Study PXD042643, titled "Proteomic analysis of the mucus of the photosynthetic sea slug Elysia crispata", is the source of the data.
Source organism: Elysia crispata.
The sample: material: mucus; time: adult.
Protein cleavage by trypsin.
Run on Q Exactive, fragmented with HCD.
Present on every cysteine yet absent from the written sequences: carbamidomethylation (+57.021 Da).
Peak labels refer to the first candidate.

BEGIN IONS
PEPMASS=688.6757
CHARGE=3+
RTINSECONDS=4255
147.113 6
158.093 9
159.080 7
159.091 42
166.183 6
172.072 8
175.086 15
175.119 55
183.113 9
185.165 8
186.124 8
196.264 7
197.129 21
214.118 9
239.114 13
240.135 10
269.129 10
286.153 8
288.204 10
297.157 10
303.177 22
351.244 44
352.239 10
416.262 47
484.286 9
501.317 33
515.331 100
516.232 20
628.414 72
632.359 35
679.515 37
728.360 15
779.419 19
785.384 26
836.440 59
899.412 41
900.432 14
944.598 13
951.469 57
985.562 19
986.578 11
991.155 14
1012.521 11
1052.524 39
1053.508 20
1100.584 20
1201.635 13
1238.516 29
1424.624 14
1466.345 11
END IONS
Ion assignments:
* 175.119 = y1 +R
* 288.204 = y2 +L
* 501.317 = y4 +NV
* 632.359 = y5 +M
* 779.419 = y6 +F
* 836.440 = y7 +G
* 951.469 = y8 +D
* 1052.524 = y9 +T
* 728.360 = b6
* 785.384 = b7 +G
* 899.412 = b8 +N
* 1012.521 = b9 +L
* 158.093 = y1-NH3
* 484.286 = y4-NH3
* 240.135 = b2-NH3
Proposed sequence: KQNDEIGNLTDGFMNVLR - very high
Chemical formula: C87H142N26O30S
Monoisotopic mass: 2063.0106 Da
Error: -2.6 ppm
Intensity explained: 37%
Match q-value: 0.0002
Protein match: UspA domain-containing protein (RRG08_044372, A0AAE0YQ45)
Protein positions: 63-80
Measured neutral mass: 2063.005 Da
Order not fixed by the main ion series: K1-I6, N15-V16